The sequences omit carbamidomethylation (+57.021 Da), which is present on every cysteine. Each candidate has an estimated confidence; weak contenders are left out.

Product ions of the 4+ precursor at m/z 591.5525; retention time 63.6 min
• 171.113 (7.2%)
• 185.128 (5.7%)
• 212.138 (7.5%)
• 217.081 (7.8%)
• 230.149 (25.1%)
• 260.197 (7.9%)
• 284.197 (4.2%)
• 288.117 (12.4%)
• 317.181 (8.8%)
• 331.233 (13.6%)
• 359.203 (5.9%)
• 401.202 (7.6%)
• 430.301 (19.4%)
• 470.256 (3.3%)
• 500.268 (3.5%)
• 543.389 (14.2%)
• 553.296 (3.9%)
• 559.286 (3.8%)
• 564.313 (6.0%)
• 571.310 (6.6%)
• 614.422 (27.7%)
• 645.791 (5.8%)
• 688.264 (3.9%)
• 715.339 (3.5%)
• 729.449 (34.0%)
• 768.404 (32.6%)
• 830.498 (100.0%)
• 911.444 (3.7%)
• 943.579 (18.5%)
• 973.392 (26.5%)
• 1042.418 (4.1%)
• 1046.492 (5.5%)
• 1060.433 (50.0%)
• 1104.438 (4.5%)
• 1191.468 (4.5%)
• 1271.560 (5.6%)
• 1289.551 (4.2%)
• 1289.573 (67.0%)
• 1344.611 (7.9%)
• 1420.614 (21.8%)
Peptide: TKSPSTHGSYQDMITDAIVALK (secure, 99%)
Modifications: none | Monoisotopic mass: 2362.1839 Da | Error: -1.3 ppm | Bond coverage: 12 of 21 | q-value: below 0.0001 | Taxon: Sordaria macrospora | Observed mass: 2362.181 Da | Order not fixed by the main ion series: T1-K2, P4-Y10, Q11-D12, L21-K22
Fragment matches:
• 171.113 (7.2%) internal VA
• 185.128 (5.7%) internal AI
• 212.138 (7.5%) b2-H2O
• 217.081 (7.8%) internal TD
• 230.149 (25.1%) b2
• 260.197 (7.9%) y2
• 284.197 (4.2%) internal AIV
• 288.117 (12.4%) internal TDA
• 317.181 (8.8%) b3
• 331.233 (13.6%) y3
• 359.203 (5.9%) none
• 401.202 (7.6%) internal ITDA
• 430.301 (19.4%) y4
• 470.256 (3.3%) none
• 500.268 (3.5%) none
• 543.389 (14.2%) y5
• 553.296 (3.9%) none
• 559.286 (3.8%) none
• 564.313 (6.0%) none
• 571.310 (6.6%) none
• 614.422 (27.7%) y6
• 645.791 (5.8%) none
• 688.264 (3.9%) none
• 715.339 (3.5%) none
• 729.449 (34.0%) y7
• 768.404 (32.6%) none
• 830.498 (100.0%) y8
• 911.444 (3.7%) none
• 943.579 (18.5%) y9
• 973.392 (26.5%) none
• 1042.418 (4.1%) none
• 1046.492 (5.5%) b10
• 1060.433 (50.0%) none
• 1104.438 (4.5%) none
• 1191.468 (4.5%) none
• 1271.560 (5.6%) b12-H2O
• 1289.551 (4.2%) none
• 1289.573 (67.0%) b12
• 1344.611 (7.9%) none
• 1420.614 (21.8%) b13

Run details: The material is from Sordaria macrospora. Sample conditions: strain: R19027 (wild type); genotype: wild type; genome: PRJNA391581; material: mycelium; time: 7 days; medium: BMM liquid medium; method: trypsin digestion, pH 8. Digestion of the proteins employed trypsin.